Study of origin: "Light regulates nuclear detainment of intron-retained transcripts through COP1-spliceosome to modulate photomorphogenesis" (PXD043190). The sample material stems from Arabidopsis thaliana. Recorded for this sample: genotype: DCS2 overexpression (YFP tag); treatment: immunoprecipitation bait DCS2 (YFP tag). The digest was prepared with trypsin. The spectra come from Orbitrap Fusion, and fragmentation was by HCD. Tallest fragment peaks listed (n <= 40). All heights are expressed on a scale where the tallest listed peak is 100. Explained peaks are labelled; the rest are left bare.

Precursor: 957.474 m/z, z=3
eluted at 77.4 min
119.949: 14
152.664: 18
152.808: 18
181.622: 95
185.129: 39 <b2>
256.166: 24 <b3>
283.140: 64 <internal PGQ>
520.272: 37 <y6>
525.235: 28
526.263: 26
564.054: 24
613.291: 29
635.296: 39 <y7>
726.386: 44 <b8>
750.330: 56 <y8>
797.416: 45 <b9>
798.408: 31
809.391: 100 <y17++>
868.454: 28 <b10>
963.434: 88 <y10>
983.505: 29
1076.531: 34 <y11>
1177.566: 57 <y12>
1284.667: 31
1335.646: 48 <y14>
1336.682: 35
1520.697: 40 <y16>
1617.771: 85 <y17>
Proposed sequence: ALAAQEAAAANSAIPGQGTTINVDDTSGGAK [90%]
Modifications: none
Backbone bonds with an ion: 14 of 30
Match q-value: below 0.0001
Protein: Ras-related protein RABA2c (RABA2C, Q96283)
Position in protein: 181-211
Organism: Arabidopsis thaliana